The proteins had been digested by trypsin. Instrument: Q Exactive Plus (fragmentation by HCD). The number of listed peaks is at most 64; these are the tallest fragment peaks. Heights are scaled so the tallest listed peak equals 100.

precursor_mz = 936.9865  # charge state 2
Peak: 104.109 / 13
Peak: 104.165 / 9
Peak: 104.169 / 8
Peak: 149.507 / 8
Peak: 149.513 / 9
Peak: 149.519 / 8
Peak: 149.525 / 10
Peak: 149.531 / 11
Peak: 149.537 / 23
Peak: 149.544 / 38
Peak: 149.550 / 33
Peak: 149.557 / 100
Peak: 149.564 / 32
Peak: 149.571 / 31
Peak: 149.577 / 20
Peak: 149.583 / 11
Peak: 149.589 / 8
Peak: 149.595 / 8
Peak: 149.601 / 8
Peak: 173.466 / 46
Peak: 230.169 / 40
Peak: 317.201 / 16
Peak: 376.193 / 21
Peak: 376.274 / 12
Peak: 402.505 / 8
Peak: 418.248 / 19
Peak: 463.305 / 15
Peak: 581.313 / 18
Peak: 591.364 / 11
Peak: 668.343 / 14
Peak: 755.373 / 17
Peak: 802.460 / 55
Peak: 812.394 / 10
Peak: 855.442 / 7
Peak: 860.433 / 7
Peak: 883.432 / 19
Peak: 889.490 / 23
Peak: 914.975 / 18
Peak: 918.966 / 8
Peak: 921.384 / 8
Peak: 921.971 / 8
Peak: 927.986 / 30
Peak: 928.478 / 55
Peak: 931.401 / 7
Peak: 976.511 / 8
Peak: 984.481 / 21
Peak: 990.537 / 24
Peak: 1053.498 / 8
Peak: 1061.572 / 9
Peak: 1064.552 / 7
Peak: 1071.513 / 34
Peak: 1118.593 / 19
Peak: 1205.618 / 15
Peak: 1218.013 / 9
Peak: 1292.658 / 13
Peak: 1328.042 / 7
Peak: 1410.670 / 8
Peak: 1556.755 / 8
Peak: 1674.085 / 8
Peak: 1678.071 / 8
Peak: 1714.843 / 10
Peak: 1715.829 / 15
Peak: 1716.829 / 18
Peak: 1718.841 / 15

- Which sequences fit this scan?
  (tmt)-STYSSGATSPNQSK(tmt), very high

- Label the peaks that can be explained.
  376.27 -> y1 +K(tmt), 463.31 -> y2 +S, 591.36 -> y3 +Q, 802.46 -> y5 +PN, 889.49 -> y6 +S, 990.54 -> y7 +T, 1061.57 -> y8 +A, 1118.59 -> y9 +G, 1205.62 -> y10 +S, 1292.66 -> y11 +S, 1556.76 -> y13 +TY, 317.20 -> b1 +(tmt)-S, 418.25 -> b2 +T, 581.31 -> b3 +Y, 668.34 -> b4 +S, 755.37 -> b5 +S, 812.39 -> b6 +G, 883.43 -> b7 +A, 984.48 -> b8 +T, 1071.51 -> b9 +S, 1410.67 -> b12 +PNQ, 1053.50 -> b9-H2O, 855.44 -> a7, 927.99 -> parent-H2O(2+), 928.48 -> parent-NH3(2+), 230.17 -> intact tag

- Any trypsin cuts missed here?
  None were missed.